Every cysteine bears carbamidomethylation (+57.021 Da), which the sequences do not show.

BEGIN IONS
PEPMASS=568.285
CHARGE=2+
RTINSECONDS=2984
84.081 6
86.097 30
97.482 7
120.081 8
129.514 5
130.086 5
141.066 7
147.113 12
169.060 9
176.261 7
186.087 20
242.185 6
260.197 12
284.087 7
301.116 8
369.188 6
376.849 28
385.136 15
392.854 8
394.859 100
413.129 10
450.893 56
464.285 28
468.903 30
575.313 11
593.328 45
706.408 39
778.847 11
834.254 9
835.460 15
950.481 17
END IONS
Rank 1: ANDEIEGFIK
Assignment confidence: very high
Bond coverage: 7 of 9 | Observed mass: 1134.555 Da
Matched peaks:
84.081: K-NH3 immonium
86.097: L/I immonium
120.081: F immonium
130.086: y1-NH3+
147.113: y1+
169.060: b2-NH3+
186.087: b2+
242.185: y2-H2O+
260.197: y2+
284.087: b3-NH3+
301.116: b3+
413.129: b4-NH3+
464.285: y4+
575.313: y5-H2O+
593.328: y5+
706.408: y6+
835.460: y7+
950.481: y8+

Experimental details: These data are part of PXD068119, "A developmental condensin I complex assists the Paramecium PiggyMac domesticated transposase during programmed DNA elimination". Taxon: Paramecium tetraurelia. Enzyme: trypsin. Data were collected on timsTOF Pro 2.